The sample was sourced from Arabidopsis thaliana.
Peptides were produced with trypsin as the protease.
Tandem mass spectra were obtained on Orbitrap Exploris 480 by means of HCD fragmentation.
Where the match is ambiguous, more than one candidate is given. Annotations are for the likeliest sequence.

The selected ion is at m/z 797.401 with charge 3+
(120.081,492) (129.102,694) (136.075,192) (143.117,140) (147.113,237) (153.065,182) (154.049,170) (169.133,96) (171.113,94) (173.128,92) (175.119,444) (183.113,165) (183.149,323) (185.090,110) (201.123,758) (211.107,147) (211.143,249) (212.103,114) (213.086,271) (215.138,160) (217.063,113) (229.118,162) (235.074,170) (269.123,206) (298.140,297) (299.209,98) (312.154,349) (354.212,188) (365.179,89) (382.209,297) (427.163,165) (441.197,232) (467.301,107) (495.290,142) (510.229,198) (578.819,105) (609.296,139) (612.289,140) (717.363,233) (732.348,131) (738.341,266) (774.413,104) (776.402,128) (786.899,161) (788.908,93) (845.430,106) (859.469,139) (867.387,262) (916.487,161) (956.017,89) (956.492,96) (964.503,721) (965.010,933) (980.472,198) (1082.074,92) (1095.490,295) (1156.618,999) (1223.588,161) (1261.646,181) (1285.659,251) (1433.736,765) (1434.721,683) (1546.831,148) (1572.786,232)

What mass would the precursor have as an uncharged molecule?
With 1.00728 as the proton mass, (m/z − 1.00728) × 3 = 2389.181 Da.

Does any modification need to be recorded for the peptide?
Modified: yes (oxidation on M4).

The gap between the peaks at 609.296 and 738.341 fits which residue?
Difference 129.045, in line with glutamate (E) (residue mass 129.043).

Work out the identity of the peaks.
y1+ (175.119) | y4+ (510.229) | y5+ (609.296) | y6+ (738.341) | y7+ (867.387) | y8+ (980.472) | y9+ (1095.490) | y10+ (1223.588) | y10++ (612.289) | y12+ (1433.736) | y12++ (717.363) | y13+ (1546.831) | y17++ (964.503) | b2+ (229.118) | b2-H2O+ (211.107) | b3-H2O+ (298.140) | a2+ (201.123) | internal-PNG (269.123) | internal-PNGL (382.209) | internal-PNGLL (495.290) | immonium Y (136.075) | y17++ iso1 (965.010)

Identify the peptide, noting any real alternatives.
EVSM[Oxidation]PNGLLPLKDIEEVGYDR - 99%

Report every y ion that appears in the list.
y1, y4, y5, y6, y7, y8, y9, y10, y12, y13 and y17.